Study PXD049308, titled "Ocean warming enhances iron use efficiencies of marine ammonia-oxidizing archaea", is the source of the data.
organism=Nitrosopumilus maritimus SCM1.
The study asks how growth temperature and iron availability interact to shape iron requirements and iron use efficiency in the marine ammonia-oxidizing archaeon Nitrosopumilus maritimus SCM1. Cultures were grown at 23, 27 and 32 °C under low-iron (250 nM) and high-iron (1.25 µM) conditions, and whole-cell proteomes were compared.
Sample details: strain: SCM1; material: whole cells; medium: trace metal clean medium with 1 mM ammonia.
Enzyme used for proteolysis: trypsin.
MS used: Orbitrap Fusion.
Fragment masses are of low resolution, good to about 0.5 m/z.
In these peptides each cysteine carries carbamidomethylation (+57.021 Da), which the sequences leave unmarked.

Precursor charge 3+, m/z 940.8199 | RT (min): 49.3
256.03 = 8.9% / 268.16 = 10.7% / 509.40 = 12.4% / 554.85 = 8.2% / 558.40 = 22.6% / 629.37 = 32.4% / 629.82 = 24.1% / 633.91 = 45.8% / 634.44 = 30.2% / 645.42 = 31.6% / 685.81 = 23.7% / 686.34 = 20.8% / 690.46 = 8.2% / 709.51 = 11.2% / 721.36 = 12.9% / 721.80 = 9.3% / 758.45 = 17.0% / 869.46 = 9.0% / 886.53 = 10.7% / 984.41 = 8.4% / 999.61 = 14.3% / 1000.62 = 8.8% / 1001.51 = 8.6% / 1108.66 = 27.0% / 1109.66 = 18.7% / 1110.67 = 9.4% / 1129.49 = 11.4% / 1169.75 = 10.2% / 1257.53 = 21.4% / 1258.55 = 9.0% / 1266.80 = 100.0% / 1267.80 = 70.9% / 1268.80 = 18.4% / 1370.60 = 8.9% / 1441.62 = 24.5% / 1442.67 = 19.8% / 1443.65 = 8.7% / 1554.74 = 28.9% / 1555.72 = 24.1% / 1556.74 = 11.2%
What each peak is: y5 (558.40) | y6 +S (645.42) | y7 +I (758.45) | y8 +Q (886.53) | y9 +L (999.61) | y11 +GI (1169.75) | y12 +P (1266.80) | y12²⁺ (633.91) | y13²⁺ +I (690.46) | b11 (1129.49) | b12 +Q (1257.53) | b12²⁺ (629.37) | b13 +L (1370.60) | b13²⁺ (685.81) | b14 +A (1441.62) | b14²⁺ (721.36) | b15 +I (1554.74) | y8-NH3 (869.46) | b3-H2O (256.03) | b9-NH3 (984.41) | y9 iso1 (1000.62) | b12 iso1 (1258.55) | y12 iso1 (1267.80) | b14 iso1 (1442.67) | b15 iso1 (1555.72)
Proposed peptide: DSAIDAMCHGAQLAIPGILQISPSLNK
Probability: 0.90
Elemental formula: C121H202N34O39S2
Precursor error: +2.4 ppm
Explained intensity: 72%
Cleavages seen: 11 of 26
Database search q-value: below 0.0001
Residues whose order the peaks leave open: D1-A11, G17-I18, P23-K27